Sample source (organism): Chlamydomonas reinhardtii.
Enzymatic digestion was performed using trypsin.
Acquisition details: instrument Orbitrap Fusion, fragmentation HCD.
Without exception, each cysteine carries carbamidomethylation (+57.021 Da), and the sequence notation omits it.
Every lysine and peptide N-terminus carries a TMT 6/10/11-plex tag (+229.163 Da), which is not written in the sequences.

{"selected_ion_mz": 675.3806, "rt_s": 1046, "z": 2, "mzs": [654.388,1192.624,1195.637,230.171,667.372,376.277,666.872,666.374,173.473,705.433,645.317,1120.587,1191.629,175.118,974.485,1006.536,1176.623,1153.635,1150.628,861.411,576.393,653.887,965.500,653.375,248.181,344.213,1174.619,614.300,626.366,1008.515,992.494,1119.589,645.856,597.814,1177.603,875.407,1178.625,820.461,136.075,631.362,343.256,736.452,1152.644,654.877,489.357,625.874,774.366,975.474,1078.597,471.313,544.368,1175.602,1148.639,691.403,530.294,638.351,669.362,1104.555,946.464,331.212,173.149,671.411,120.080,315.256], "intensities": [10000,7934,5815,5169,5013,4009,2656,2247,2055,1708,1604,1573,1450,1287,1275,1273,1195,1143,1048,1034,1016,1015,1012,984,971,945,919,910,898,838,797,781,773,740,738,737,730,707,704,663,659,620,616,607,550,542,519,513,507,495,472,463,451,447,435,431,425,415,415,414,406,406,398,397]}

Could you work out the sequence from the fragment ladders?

Charge 2+ and m/z 675.3806 put the neutral mass of the precursor at 1348.747 Da.

y series, C-terminal residue first, counted from water plus a proton (19.018):
y1 376.277: +357.259 = K(+229.16)
y3 576.393: +200.116 = perhaps L/I + S, or T + V (order unknown)
y4 705.433: +129.040 = E
y5 820.461: +115.028 = D
y6 1006.536: +186.075 = W
End of the y ladder to MH+: 343.22 = N with the terminal +229.16

b series | from N-terminus | start H+ (1.007):
b1 344.213: +343.206 = N with the terminal +229.16
b2 530.294: +186.081 = W
b3 645.317: +115.023 = D
b4 774.366: +129.049 = E
b5 875.407: +101.041 = T
b6 974.485: +99.078 = V
Going from the last b ion to the whole peptide (MH+ minus water): 357.26 = K(+229.16)

Match = NWDETVK, mass (calc.) = 1348.739 Da.

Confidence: 0.99
Fragment ions:
230.171,whole tag
344.213,b1
376.277,y1
530.294,b2
576.393,y3
645.317,b3
666.374,precursor-H2O++
666.872,precursor-NH3++
705.433,y4
774.366,b4
820.461,y5
875.407,b5
974.485,b6
1006.536,y6